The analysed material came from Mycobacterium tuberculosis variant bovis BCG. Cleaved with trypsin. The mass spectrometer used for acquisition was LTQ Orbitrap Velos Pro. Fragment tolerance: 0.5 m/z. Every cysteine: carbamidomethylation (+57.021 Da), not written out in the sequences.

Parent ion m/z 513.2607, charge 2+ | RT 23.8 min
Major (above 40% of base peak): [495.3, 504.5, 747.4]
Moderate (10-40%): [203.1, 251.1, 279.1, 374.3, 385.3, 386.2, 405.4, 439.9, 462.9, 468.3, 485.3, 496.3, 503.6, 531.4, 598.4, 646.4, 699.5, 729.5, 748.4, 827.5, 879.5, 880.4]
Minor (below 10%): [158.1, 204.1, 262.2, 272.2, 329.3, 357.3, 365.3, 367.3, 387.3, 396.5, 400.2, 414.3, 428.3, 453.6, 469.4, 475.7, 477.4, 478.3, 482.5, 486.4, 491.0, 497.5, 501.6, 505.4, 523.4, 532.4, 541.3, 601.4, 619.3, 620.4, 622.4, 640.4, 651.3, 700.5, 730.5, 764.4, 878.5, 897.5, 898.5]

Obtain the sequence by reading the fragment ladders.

The precursor at m/z 513.2607 with charge 2+ has a neutral mass of 1024.507 Da.

y fragments, read from the C-terminus, starting with one water and one proton (19.018):
y2 262.2: +243.2 = a gap consistent with D + K/Q, or E + N, or G + W, or R + S
y4 531.4: +269.2 = a gap consistent with L/I + R
y5 646.4: +115.0 = D
y6 747.4: +101.0 = T
y7 878.5: +131.1 = M
MH+ - last y ion: 147.0 = F

b series (read from the N-terminus; start 1.007, a proton):
b2 279.1: +278.1 = a gap consistent with D + Y, or F + M, or M + M(+15.99)
b4 495.3: +216.2 = a gap consistent with D + T, or E + S
b5 651.3: +156.0 = R
b6 764.4: +113.1 = L/I
b7 879.5: +115.1 = D
Remaining mass between the last b ion and MH+ - H2O: 128.0 = K/Q

For the matched peptide, FMTDRLDK, the calculated mass is 1024.501 Da. Note that the steps do not separate L from I or K from Q.

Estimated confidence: 99%
Explained peaks:
251.1,a2
262.2,y2
279.1,b2
357.3,y3-H2O
374.3,y6²⁺
439.9,y7²⁺
495.3,b4
496.3,b4 iso1
504.5,parent-H2O²⁺
531.4,y4
532.4,y4 iso1
646.4,y5
651.3,b5
729.5,y6-H2O
747.4,y6
748.4,y6 iso1
764.4,b6
878.5,y7
879.5,b7
880.4,b7 iso1